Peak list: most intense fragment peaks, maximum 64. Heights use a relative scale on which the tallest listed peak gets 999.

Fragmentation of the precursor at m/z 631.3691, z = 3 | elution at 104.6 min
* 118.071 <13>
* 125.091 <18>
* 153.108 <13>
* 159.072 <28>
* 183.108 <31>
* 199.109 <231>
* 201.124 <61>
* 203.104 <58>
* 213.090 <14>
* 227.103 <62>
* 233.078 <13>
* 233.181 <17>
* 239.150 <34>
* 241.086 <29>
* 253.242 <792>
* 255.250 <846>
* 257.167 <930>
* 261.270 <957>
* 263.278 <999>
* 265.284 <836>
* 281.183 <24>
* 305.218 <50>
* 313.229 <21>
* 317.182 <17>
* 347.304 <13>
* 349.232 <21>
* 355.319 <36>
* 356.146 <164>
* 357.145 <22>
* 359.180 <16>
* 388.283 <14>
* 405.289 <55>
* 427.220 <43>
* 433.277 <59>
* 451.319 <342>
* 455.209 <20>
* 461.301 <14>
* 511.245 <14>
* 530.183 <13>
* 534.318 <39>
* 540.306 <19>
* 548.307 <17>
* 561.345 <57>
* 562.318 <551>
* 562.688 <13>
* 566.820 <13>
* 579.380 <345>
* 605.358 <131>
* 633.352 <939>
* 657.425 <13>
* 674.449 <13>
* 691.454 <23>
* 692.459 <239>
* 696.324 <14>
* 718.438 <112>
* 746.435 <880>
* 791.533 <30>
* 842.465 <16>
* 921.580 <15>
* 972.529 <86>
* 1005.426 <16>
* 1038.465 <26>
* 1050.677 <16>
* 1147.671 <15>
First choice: [TMTpro]-QEAIPEEVIQK[TMTpro]
How sure: firm, 99%
Could also be: none
Error: -3.0 ppm
Matched intensity: 37%
Order not shown by the fragments: P5-E6
Fragment assignments: b3 at 633.352, b4 at 746.435, b2 at 562.318, y2 at 579.380, y1 at 451.319, y3 at 692.459, int PEE at 356.146, a3 at 605.358, a4 at 718.438, b6 at 972.529, b1 at 433.277, a2 at 534.318, y4 at 791.533, y3-18 at 674.449

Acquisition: The specimen is from Cricetulus griseus. Recorded for this sample: run type: fraction series; strain: CHO-K1 GS; material: cells; extract: tryptic peptides, high pH reversed-phase fraction; fraction: fraction 1. Digested with trypsin. The mass spectrometer was timsTOF Pro.